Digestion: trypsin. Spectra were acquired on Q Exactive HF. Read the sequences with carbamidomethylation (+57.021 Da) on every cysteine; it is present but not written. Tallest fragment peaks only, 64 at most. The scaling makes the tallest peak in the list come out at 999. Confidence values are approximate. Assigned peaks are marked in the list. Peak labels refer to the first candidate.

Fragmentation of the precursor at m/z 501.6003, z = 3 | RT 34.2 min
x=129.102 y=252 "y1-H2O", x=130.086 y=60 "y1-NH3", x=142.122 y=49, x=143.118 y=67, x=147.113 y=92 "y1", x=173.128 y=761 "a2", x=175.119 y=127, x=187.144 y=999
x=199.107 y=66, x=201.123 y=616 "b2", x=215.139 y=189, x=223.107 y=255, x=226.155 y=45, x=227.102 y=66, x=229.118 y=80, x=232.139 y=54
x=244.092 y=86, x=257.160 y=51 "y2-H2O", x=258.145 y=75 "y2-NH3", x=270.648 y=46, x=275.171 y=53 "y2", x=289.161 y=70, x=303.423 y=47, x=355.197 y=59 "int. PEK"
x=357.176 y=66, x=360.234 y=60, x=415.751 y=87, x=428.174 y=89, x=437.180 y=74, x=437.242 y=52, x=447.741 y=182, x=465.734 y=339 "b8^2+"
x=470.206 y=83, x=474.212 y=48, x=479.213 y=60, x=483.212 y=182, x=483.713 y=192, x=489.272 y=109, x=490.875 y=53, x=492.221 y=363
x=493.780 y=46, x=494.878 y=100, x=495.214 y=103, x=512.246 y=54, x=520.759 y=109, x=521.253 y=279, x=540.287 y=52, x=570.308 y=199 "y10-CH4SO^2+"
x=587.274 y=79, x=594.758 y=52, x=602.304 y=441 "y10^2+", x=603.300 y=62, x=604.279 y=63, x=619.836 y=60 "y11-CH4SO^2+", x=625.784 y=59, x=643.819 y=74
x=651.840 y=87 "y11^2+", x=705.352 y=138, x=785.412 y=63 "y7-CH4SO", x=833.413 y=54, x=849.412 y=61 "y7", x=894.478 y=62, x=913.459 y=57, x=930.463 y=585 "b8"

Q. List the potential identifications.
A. {"SLVPEKM[Oxidation]EAQVQK": "99%"}

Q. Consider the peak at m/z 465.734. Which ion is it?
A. At m/z 465.734 the ion is b8^2+, which denotes the first 8 residues (SLVPEKME), charge 2+.

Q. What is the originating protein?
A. Deacylase (BATR1942_10265, A0ABM5LYL4), residues 250 to 262.